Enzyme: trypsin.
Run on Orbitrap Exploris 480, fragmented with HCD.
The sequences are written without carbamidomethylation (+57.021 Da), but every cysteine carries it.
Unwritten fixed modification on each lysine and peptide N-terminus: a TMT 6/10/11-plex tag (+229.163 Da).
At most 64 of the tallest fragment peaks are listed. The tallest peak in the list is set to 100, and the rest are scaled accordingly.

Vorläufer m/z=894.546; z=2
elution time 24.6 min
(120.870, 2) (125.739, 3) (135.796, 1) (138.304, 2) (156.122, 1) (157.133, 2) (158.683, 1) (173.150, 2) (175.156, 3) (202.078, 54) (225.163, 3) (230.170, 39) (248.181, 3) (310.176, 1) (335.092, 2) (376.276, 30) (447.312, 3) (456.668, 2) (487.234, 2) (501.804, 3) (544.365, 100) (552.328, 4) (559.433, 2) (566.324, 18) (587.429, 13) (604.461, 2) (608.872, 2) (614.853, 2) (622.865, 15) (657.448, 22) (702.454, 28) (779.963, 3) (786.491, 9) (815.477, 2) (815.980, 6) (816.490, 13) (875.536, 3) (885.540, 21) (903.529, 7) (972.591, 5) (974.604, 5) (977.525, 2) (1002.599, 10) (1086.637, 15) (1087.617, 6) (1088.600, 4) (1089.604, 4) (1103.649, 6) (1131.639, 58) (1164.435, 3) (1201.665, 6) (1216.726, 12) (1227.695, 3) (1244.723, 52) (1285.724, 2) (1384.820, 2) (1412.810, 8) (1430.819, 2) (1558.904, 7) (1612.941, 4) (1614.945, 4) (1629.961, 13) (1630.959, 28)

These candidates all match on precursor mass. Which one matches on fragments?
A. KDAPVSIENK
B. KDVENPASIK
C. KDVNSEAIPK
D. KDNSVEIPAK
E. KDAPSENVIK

Candidate D: KDNSVEIPAK.

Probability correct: 0.99
Fragment annotation:
544.365  y3
1131.639  b6
1244.723  b7
230.170  tag ion
376.276  y1
702.454  b2
657.448  y4
885.540  parent-H2O++
566.324  b6++
1086.637  y8
622.865  b7++
816.490  b3
587.429  b1
1216.726  a7
1002.599  b5
786.491  y5
1412.810  b9
903.529  b4
1201.665  y9
1103.649  a6
974.604  a5
972.591  y7
447.312  y2
1227.695  b7-NH3
875.536  a4
501.804  b5++
1384.820  a9
559.433  a1